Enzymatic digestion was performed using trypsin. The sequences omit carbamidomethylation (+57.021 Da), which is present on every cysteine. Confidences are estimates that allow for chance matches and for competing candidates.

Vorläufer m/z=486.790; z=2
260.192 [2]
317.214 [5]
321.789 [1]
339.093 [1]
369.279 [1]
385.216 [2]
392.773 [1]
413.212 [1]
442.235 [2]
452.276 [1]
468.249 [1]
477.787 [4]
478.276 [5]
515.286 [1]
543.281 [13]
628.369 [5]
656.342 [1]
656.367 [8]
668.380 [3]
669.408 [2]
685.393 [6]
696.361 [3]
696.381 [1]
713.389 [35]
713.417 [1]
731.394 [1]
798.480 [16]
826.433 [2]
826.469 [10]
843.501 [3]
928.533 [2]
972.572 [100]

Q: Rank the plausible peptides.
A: REVTGLGLK
Match probability: 99%

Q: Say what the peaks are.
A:
y2: 260.192
y3: 317.214
b3: 385.216
b5: 543.281
b6: 656.367
b7: 713.389
b8: 826.469
b4-H2O: 468.249
b7-NH3: 696.361
a5: 515.286
a6: 628.369
a7: 685.393
a8: 798.480
prec-H2O 2+: 477.787
prec-NH3 2+: 478.276
prec: 972.572

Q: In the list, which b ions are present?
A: b3, b5, b6, b7 and b8.

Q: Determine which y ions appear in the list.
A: y2 and y3.